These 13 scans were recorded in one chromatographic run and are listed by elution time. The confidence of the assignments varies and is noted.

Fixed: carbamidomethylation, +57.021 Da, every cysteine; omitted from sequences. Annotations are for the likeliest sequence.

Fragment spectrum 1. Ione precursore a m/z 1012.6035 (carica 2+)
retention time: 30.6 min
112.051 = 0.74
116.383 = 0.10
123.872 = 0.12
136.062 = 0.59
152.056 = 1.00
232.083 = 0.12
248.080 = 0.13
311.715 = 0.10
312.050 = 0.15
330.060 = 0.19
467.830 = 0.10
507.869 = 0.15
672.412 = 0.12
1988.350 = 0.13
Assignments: y6 = 672.412
Suggested sequence: IVRGGEVTITLRGIQNGIK
Confidence in the match: low, 60%
Alternatives: something else (low, 40%)

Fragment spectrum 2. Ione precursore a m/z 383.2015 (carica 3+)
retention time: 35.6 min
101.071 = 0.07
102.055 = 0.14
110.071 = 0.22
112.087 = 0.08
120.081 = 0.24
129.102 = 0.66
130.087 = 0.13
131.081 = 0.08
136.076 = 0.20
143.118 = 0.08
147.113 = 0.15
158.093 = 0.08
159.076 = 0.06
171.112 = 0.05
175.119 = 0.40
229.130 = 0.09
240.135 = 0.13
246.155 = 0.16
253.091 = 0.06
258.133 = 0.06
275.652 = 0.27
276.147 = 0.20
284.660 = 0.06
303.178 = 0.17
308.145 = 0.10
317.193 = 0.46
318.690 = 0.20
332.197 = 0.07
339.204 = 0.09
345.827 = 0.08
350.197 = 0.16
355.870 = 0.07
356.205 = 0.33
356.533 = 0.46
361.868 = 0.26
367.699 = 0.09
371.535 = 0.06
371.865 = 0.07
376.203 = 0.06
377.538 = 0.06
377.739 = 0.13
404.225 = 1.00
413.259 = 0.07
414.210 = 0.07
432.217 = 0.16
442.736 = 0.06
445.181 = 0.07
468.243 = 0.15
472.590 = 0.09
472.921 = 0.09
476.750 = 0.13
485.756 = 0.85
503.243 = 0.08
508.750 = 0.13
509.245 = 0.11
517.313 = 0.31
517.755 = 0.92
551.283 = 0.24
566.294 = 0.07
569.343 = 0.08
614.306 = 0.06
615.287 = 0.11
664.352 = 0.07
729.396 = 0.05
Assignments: y1 +R = 175.119 | y2 +Q = 303.178 | y3 +E = 432.217 | y8^2+ = 517.755 | b2 +LG = 171.112 | b5 +RLE = 569.343 | y1-NH3 = 158.093 | y3-H2O = 414.210 | y8-CH4SO^2+ = 485.756 | y8-H2O^2+ = 508.750 | y8-NH3^2+ = 509.245 | a2 = 143.118 | precursor-CH4SO^3+ = 361.868 | imm Q = 101.071 | imm E = 102.055 | imm R-NH3 = 112.087
Suggested sequence: LGRLEM[Oxidation]EQR
Confidence in the match: high, 90%

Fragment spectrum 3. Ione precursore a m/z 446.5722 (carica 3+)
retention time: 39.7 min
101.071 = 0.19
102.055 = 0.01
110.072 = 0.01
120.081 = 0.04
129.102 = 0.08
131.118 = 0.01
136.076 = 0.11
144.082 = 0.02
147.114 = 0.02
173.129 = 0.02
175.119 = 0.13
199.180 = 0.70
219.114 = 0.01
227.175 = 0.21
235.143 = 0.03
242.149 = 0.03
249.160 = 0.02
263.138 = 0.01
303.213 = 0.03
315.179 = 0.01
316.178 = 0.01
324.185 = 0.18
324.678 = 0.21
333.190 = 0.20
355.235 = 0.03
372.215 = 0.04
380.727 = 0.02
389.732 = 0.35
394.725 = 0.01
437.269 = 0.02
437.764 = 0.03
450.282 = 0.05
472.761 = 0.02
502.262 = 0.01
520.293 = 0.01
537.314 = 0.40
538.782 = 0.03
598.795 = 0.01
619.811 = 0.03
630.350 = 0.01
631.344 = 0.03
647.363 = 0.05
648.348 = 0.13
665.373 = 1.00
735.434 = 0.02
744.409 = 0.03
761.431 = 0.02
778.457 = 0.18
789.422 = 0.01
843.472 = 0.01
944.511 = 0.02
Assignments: none
Suggested sequence: unidentified
Part of the spectrum fits: LLQSFKR (2+, m/z 446.27): y1 = 175.119 | b2 = 227.175 | y2 = 303.213 | b3 = 355.235 | y3 = 450.282 | y4 = 537.314 | y5 = 665.373 | y6 = 778.457

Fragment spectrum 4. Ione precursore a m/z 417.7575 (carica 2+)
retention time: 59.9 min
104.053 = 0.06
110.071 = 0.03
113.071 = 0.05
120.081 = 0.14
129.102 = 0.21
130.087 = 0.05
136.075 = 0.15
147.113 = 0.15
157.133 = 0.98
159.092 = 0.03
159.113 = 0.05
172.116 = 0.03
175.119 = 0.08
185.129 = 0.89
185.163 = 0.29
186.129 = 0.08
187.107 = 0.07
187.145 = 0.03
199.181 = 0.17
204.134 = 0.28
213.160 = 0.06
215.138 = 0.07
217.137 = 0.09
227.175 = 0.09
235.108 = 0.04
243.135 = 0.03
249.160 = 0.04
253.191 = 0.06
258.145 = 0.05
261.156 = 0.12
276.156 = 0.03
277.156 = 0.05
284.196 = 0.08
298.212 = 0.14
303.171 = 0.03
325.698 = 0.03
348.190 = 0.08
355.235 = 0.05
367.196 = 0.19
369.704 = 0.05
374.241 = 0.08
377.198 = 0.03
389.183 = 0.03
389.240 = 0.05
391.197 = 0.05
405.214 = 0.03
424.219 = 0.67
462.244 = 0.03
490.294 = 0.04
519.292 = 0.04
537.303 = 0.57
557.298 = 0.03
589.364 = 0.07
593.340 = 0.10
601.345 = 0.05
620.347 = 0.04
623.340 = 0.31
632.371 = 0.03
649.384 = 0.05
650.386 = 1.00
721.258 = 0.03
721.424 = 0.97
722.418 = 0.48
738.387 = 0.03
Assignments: y1 +K = 147.113 | y2 +G = 204.134 | y3 +Y = 367.196 | y4 +G = 424.219 | y5 +I = 537.303 | y6 +L = 650.386 | y6^2+ = 325.698 | y7 +A = 721.424 | b2 +IA = 185.129 | b3 +L = 298.212 | y1-H2O = 129.102 | y1-NH3 = 130.087 | y2-NH3 = 187.107 | a2 = 157.133 | internal-LI-CO = 199.181 | internal-LI = 227.175 | internal-LIG = 284.196 | internal-ALIG = 355.235 | internal-IGYG = 391.197 | imm Y = 136.075 | b2 iso1 = 186.129
Suggested sequence: IALIGYGK
Confidence in the match: very high, 98%

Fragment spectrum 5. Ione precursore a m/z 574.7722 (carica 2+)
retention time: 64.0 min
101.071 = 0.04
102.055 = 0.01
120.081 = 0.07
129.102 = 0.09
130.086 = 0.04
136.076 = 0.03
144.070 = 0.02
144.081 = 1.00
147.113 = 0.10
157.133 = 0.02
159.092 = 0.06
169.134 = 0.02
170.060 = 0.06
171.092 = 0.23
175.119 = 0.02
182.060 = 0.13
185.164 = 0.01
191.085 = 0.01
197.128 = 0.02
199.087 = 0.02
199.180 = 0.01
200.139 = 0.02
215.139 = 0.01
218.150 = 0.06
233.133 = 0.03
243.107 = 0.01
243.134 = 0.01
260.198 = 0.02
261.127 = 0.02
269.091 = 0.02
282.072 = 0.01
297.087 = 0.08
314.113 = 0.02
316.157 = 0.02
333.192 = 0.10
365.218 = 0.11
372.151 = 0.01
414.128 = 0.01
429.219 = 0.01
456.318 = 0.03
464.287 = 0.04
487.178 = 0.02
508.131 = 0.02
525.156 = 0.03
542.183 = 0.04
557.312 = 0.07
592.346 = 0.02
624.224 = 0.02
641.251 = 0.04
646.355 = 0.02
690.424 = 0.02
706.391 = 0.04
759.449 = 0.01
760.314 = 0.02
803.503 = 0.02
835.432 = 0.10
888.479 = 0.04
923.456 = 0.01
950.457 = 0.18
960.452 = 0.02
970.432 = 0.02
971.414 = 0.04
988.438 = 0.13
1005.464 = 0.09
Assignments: none
Suggested sequence: no peptide assigned

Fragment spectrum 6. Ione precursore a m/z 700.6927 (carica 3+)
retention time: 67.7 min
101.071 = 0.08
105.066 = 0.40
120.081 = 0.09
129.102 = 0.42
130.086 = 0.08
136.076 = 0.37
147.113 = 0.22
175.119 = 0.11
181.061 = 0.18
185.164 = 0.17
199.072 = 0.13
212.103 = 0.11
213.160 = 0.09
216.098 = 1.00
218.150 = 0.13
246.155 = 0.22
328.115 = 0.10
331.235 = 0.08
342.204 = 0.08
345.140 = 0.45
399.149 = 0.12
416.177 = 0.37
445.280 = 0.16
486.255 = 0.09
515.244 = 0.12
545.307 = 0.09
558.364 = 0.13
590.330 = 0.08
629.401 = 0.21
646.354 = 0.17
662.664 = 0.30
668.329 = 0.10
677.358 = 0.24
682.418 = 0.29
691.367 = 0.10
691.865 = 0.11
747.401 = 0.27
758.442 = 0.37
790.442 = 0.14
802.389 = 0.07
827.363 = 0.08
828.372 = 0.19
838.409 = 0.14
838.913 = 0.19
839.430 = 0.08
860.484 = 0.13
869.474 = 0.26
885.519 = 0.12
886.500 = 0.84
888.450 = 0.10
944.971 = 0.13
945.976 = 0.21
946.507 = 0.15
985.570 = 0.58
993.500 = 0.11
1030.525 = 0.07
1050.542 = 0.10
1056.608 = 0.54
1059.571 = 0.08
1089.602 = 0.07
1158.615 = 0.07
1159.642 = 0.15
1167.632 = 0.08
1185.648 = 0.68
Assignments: none
Suggested sequence: unassigned
Part of the spectrum fits: SQEAVQEALNLAK (2+, m/z 700.87): y1 = 147.113 | b2 = 216.098 | y2 = 218.150 | y3 = 331.235 | b3 = 345.140 | b4 = 416.177 | y4 = 445.280 | b5 = 515.244 | y5 = 558.364 | y6 = 629.401 | y7 = 758.442 | y8 = 886.500 | y9 = 985.570 | y10 = 1056.608 | y11 = 1185.648

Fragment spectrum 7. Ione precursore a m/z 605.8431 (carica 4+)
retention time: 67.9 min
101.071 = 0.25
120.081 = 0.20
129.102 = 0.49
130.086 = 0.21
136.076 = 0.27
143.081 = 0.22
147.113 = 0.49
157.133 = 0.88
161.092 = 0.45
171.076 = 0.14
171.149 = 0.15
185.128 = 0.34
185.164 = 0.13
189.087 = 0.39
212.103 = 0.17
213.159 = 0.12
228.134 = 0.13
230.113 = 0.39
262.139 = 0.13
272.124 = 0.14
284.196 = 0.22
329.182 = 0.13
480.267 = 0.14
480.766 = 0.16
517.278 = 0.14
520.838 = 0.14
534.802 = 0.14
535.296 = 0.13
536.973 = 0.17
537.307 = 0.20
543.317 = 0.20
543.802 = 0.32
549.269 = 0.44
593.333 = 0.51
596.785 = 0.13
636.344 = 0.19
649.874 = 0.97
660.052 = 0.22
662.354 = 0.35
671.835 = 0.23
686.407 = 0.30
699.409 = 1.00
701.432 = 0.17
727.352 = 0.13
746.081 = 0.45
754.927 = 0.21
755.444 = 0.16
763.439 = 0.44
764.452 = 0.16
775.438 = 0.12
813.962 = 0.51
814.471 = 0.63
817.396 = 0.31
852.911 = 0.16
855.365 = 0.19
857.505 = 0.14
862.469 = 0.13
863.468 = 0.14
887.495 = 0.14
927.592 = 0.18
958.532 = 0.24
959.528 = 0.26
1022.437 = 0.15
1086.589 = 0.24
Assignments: none
Suggested sequence: unassigned
Part of the spectrum fits: VVEHECTPSILGMVDK (3+, m/z 605.30): y1 = 147.113 | y2 = 262.139 | y5 = 549.269 | y6 = 662.354 | y7 = 775.438 | b7 = 855.365 | y8 = 862.469 | y9 = 959.528

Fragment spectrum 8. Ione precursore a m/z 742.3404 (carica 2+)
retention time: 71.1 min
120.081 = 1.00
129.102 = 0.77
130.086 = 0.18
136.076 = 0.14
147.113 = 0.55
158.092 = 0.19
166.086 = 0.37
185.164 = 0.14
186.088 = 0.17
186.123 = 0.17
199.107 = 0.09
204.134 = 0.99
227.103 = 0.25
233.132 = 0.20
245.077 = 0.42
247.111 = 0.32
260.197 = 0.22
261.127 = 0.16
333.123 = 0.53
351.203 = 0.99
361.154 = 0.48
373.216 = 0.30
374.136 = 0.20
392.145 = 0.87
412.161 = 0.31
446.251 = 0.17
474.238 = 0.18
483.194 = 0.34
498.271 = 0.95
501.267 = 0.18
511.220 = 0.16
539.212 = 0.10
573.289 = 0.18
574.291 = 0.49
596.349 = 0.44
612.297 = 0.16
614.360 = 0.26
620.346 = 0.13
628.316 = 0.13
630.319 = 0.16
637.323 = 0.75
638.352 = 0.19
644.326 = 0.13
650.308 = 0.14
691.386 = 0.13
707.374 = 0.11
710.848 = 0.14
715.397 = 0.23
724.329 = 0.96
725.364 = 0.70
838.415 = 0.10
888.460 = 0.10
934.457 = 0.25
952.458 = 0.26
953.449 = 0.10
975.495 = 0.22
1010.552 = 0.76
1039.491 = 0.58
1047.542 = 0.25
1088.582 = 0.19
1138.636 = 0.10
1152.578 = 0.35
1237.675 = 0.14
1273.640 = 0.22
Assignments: none
Suggested sequence: none found
Part of the spectrum fits: NAM[Oxidation]LSNM[Oxidation]ACSLIK (2+, m/z 742.85): y1 = 147.113 | b2 = 186.088 | y2 = 260.197 | b3 = 333.123 | y5 = 620.346 | y6 = 691.386 | y7 = 838.415 | y8 = 952.458 | y9 = 1039.491 | y10 = 1152.578

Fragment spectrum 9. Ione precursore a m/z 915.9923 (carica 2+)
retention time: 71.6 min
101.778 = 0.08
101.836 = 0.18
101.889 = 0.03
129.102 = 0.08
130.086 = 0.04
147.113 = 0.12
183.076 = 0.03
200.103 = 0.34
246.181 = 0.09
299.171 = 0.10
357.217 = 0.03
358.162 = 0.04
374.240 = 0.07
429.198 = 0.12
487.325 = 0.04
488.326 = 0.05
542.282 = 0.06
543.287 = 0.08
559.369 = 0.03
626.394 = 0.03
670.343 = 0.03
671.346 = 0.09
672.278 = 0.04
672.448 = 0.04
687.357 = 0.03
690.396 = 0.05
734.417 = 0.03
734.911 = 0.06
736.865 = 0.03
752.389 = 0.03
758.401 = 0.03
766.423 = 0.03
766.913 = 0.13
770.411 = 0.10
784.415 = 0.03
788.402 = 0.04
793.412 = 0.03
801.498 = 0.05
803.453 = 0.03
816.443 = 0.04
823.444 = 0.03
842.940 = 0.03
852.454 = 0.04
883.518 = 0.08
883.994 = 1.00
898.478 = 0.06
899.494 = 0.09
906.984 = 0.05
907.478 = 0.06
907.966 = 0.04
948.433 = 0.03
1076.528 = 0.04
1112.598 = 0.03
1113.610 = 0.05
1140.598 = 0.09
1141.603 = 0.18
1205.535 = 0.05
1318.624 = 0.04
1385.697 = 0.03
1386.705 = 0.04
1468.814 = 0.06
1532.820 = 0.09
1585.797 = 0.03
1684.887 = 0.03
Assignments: none
Suggested sequence: no confident match

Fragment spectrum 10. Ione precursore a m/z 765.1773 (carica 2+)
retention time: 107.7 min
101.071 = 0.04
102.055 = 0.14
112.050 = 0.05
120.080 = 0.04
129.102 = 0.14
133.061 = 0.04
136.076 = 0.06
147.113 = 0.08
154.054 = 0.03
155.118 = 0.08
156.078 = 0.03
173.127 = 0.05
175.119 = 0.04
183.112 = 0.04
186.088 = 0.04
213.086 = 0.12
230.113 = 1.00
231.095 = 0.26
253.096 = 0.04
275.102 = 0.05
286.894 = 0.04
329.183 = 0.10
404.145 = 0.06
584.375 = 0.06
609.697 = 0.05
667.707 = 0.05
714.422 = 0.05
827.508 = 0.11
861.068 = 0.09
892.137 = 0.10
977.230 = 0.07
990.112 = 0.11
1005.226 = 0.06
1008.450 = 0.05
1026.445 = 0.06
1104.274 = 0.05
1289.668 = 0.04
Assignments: none
Suggested sequence: none found

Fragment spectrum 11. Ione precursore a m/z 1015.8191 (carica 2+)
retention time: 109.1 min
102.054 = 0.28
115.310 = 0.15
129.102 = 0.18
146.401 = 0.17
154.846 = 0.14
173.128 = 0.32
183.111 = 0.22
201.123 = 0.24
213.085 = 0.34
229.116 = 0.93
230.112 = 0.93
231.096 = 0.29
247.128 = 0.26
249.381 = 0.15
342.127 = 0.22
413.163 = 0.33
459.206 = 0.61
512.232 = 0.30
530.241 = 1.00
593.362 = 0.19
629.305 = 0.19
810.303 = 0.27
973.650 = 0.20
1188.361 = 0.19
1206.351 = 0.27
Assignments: none
Suggested sequence: no peptide assigned

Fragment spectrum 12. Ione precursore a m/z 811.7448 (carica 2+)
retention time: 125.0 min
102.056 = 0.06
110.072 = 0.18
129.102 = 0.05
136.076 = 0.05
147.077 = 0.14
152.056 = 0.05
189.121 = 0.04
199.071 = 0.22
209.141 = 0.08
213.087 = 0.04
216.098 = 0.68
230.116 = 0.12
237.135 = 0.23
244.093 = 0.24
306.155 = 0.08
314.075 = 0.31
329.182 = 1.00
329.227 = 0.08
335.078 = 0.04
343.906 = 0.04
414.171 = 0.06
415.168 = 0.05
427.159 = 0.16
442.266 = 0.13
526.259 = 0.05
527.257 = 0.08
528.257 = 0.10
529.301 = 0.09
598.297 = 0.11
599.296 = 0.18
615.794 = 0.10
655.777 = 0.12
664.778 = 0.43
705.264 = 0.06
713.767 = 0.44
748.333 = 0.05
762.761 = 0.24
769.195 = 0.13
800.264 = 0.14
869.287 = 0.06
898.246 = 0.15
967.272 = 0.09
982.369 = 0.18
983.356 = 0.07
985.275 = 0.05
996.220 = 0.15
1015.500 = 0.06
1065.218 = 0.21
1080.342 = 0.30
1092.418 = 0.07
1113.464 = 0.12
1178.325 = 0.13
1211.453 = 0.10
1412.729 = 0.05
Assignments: none
Suggested sequence: unidentified

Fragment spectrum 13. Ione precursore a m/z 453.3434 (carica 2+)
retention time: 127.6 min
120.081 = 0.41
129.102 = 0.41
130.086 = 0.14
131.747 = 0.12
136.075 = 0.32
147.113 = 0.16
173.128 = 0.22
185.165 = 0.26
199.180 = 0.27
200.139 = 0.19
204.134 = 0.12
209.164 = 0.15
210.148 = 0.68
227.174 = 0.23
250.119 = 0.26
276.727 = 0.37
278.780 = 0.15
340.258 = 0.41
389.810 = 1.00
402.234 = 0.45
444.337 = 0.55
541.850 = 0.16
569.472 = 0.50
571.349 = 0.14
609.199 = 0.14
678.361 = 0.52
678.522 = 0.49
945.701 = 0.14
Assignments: none
Suggested sequence: unidentified

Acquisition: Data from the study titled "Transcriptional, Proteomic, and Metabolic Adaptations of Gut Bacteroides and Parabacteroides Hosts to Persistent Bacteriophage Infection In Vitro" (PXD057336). The study asks how gut Bacteroides and Parabacteroides hosts adapt to persistent phage infection (crAss-like and other phages), allowing phage and host to coexist. Four phage-host pairs were serially co-cultured with phage, or without phage as controls, for 5 days in FAB medium, with 4 biological replicates each. Cell pellets and culture supernatants were collected at mid-log phase on day 5 for proteomics. Digestion of the proteins employed trypsin. The measurements used Orbitrap Exploris 480 as the mass spectrometer and HCD for fragmentation.